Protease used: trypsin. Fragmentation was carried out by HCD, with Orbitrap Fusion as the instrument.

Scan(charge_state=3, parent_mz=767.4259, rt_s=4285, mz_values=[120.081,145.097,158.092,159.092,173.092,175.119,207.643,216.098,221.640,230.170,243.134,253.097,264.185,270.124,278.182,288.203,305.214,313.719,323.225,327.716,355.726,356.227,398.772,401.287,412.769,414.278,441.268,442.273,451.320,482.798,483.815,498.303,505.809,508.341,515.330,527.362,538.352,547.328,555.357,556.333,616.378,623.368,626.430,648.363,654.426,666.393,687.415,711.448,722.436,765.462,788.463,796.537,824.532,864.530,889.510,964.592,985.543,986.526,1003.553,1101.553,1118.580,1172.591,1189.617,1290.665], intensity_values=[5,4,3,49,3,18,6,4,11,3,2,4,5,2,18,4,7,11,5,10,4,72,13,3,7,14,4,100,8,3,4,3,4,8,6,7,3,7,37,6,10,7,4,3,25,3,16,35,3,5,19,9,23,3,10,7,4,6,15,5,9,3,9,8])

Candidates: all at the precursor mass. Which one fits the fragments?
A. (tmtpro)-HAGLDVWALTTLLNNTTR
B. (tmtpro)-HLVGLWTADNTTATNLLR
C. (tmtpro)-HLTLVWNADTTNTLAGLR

Option B, (tmtpro)-HLVGLWTADNTTATNLLR.

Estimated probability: 0.99
Annotation:
internal TA-CO	145.097
y1-NH3	158.092
immonium W	159.092
internal TA	173.092
y1	175.119
internal NT	216.098
b1(2+)	221.640
b2(2+)	278.182
y2	288.203
intact tag	305.214
b3(2+)	327.716
b4(2+)	356.227
y3	401.287
b5(2+)	412.769
a1	414.278
b1	442.273
y4-NH3	498.303
b6(2+)	505.809
y4	515.330
a2	527.362
b7-H2O(2+)	547.328
b2	555.357
b7(2+)	556.333
y5	616.378
a3	626.430
b3	654.426
y6	687.415
b4	711.448
y7	788.463
a5	796.537
b5	824.532
y8	889.510
y9-H2O	985.543
y9-NH3	986.526
y9	1003.553
y10-NH3	1101.553
y10	1118.580
y11-NH3	1172.591
y11	1189.617
y12	1290.665